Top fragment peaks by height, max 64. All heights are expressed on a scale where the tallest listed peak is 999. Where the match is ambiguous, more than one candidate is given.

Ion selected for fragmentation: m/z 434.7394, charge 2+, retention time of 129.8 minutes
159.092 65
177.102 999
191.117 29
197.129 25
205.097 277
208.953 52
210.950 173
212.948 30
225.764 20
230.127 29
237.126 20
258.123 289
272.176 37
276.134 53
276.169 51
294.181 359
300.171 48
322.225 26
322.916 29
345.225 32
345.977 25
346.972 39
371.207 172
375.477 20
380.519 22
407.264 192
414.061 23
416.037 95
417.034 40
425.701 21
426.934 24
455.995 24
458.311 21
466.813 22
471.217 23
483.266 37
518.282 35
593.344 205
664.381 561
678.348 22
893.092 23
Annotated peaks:
  177.102 a2
  664.381 y5
  294.181 y2
  258.123 b3-H2O
  205.097 b2
  593.344 y4
  407.264 y3
  371.207 int AWL
  159.092 Imm-W
  276.134 b3
  276.169 y2-H2O
  300.171 int WL
  272.176 int WL-CO
Candidates, best first:
1. GFAWLFK - almost certain
PTMs: none
Formula: C46H61N9O8
Share of listed intensity explained: 77%
Protein match: 4-hydroxy-3-methylbut-2-en-1-yl diphosphate synthase (flavodoxin) (ispG, O67496)
Protein's organism: Aquifex aeolicus
Stretches of unproven order: G1-F2, F6-K7

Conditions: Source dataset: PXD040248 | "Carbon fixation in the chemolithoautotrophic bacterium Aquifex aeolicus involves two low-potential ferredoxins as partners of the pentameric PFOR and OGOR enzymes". The sample derives from Aquifex aeolicus. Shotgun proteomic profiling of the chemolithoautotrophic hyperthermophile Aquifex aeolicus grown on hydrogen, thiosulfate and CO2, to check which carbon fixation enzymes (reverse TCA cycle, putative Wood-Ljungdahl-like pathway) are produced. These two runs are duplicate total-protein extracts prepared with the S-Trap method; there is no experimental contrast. Conditions of this sample: strain: VF5; material: cells; medium: SME mineral medium with thiosulfate under H2/CO2; time: late exponential phase; extract: total protein extract (5% SDS), S-Trap digestion. Proteolysis was carried out with trypsin. Instrument and fragmentation method: Q Exactive, HCD.